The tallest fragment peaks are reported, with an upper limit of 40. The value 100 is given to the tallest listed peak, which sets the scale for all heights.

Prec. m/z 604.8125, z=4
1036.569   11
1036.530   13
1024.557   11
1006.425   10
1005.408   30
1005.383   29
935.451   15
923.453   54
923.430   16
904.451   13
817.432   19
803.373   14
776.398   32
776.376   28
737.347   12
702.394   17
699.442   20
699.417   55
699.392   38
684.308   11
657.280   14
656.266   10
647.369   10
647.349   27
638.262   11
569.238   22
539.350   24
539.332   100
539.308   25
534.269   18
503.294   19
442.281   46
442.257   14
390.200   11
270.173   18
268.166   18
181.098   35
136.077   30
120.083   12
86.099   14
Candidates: {"KSEYTQPTPIQC[Carbamidomethyl]QGVPVALSGR": "60%", "something else": "40%"}
Peak identities: 503.294 = y5 | 699.417 = y7 +PV | 1036.530 = y19++ | 737.347 = b6 | 935.451 = b8 +PT | 86.099 = imm. L/I | 136.077 = imm. Y

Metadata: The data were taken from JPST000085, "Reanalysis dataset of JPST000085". Species: Homo sapiens. Sample conditions: strain: 585A1 induced pluripotent stem cell line; material: cells. Peptides were produced with trypsin as the protease. MS/MS acquired on TripleTOF 5600.